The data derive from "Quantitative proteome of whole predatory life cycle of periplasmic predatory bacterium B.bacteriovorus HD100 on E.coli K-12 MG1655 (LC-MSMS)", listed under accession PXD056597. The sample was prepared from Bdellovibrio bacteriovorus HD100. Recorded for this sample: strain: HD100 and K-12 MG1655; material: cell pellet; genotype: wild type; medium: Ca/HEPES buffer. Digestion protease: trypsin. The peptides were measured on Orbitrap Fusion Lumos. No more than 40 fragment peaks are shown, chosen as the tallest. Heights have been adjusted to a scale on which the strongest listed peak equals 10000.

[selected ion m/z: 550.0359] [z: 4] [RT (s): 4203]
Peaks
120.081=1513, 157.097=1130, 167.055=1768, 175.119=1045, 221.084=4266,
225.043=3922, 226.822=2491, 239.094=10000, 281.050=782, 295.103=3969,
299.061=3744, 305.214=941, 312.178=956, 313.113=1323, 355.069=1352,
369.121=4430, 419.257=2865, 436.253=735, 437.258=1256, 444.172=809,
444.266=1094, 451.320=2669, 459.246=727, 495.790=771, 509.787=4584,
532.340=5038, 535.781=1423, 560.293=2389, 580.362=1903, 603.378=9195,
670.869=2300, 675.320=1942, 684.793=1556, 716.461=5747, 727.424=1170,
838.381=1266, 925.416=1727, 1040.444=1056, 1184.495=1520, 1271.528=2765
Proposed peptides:
* [TMTpro]-NLALLPSGSDSYDTFHR [0.99]
PTMs: a TMTpro tag on the N-terminus
Theoretical neutral mass: 2196.1136 Da
Intensity explained: 43%
Bond coverage: 15 of 16
From protein: Small ribosomal subunit protein bS18 (rpsR, Q6MPB8)
Precursor neutral mass: 2196.114 Da
Peak labels:
603.378 → b3
716.461 → b4
532.340 → b2
419.257 → b1
1271.528 → y11
560.293 → y4
675.320 → y5
925.416 → y7
684.793 → y12^2
1184.495 → y10
120.081 → imm(F)
838.381 → y6
1040.444 → y8
175.119 → y1
312.178 → y2
305.214 → whole tag
444.172 → int(PSGSD)
459.246 → y3